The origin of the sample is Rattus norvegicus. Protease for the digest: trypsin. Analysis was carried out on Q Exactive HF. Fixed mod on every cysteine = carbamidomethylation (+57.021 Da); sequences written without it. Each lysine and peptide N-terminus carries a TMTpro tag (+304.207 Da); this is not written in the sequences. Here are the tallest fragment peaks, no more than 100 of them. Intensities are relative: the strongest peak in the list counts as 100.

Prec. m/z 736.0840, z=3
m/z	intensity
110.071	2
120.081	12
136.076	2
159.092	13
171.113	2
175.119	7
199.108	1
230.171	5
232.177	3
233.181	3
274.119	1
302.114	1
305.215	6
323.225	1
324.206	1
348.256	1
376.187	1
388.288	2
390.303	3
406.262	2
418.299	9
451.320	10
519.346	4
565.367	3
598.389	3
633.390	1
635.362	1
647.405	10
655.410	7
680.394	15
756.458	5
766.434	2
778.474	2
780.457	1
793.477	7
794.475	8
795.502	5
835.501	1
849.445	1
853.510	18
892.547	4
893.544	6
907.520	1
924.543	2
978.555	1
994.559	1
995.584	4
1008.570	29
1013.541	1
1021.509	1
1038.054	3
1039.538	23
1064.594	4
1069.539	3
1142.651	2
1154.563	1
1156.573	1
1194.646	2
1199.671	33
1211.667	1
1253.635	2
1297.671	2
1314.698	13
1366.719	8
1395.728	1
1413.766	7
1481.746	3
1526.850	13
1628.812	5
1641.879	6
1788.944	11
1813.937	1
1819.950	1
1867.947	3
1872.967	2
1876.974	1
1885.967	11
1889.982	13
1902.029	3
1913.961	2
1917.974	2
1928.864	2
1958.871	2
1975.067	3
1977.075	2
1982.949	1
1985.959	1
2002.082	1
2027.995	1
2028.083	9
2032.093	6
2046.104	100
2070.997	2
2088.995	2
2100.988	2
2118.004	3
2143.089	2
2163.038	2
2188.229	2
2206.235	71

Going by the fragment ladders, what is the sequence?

The precursor at m/z 736.0840 with charge 3+ has a neutral mass of 2205.230 Da.

y series from the C-terminal end, starting value H2O + H+ (19.018):
y1 175.119: +156.101 = R
y ion 795.502: +620.383 = an unread stretch
y ion 924.543: +129.041 = E
y ion 995.584: +71.041 = A
y ion 1142.651: +147.067 = F
y ion 1199.671: +57.020 = G
y ion 1314.698: +115.027 = D
y ion 1413.766: +99.068 = V
y ion 1526.850: +113.084 = L/I
y ion 1641.879: +115.029 = D
y ion 1788.944: +147.065 = F
Gap between the last y ion and the whole peptide (MH+): 417.29 = L/I with the terminal +304.21

Stepping through the b ions from the N-terminus, beginning from a proton (1.007):
b1 418.299: +417.292 = L/I with the terminal +304.21
b2 565.367: +147.068 = F
b3 680.394: +115.027 = D
b4 793.477: +113.083 = L/I
b5 892.547: +99.070 = V
b7 1064.594: +172.047 = a gap, perhaps D + G
b8 1211.667: +147.073 = F

From these steps alone: LFDLVDGFAE[gap 620.383]R. I and L are not distinguished.

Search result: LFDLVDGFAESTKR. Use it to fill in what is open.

620.383 = STK(tmtpro) (calculated 620.382)
Total: 2205.229 Da calculated, 2205.230 Da from the precursor.

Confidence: confident, 99%
Assigned peaks: [(120.081, "immonium F"), (175.119, "y1"), (305.215, "intact tag"), (376.187, "int FDL"), (390.303, "a1"), (418.299, "b1"), (565.367, "b2"), (680.394, "b3"), (778.474, "y4-NH3"), (793.477, "b4"), (795.502, "y4"), (892.547, "b5"), (907.520, "y5-NH3"), (924.543, "y5"), (978.555, "y6-NH3"), (995.584, "y6"), (1064.594, "b7"), (1142.651, "y7"), (1199.671, "y8"), (1211.667, "b8"), (1297.671, "y9-NH3"), (1314.698, "y9"), (1413.766, "y10"), (1526.850, "y11"), (1641.879, "y12"), (1788.944, "y13"), (2206.235, "p")]
Likely co-fragmented peptide: TIQFVDWCPTGFK (3+), giving y1 451.320, b2 519.346, y2 598.389, b3 647.405, y3 655.410, y4 756.458, b4 794.475, y5 853.510, b5 893.544, b6 1008.570, y6 1013.541, b7 1194.646